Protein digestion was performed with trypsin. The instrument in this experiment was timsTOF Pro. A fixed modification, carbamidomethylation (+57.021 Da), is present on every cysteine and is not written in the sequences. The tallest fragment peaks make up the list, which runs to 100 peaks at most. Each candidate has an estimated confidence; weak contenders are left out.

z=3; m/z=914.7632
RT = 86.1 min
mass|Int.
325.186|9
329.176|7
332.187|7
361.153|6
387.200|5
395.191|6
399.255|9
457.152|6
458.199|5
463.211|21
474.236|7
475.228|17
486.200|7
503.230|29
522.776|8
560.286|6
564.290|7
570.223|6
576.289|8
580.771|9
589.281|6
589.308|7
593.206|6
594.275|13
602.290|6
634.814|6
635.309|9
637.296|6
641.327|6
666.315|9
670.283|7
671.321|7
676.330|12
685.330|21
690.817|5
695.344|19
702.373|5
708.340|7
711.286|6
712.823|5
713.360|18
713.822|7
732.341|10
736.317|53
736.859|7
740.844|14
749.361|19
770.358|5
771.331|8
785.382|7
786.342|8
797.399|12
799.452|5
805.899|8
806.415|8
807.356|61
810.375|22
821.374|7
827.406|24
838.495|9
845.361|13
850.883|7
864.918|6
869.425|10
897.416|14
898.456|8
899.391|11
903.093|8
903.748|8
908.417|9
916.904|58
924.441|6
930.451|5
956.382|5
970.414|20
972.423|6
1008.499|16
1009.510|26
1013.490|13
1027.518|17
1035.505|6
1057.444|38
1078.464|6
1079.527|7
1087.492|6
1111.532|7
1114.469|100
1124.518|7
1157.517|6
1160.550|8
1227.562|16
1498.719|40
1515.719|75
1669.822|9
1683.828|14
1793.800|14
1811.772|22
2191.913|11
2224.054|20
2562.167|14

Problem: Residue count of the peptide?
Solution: 23 residues long.

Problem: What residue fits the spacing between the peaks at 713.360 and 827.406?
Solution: They sit 114.046 apart, and that matches asparagine (N) (residue mass 114.043).

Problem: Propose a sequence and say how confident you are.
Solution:
1) QTLCPLNSLCINTLGSYACLCQR: 0.99

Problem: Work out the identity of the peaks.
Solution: y9 at 1114.469, b13 at 1515.719, y6 at 807.356, y5 at 736.317, y8 at 1057.444, b4 at 503.230, b9-H2O at 1009.510, b7 at 827.406, b7-NH3 at 810.375, internal-PLNSLC at 685.330, y3 at 463.211, y7 at 970.414, b6-H2O at 695.344, b6 at 713.360, b9 at 1027.518, a4 at 475.228, y10 at 1227.562, b8-NH3 at 897.416, b3-H2O at 325.186, y4 at 576.289, y19-H2O²⁺ at 1111.532, internal-SLCI at 474.236, b4-NH3 at 486.200, internal-SLC at 361.153, y12-H2O²⁺ at 712.823

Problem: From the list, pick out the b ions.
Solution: b4, b6, b7, b9 and b13.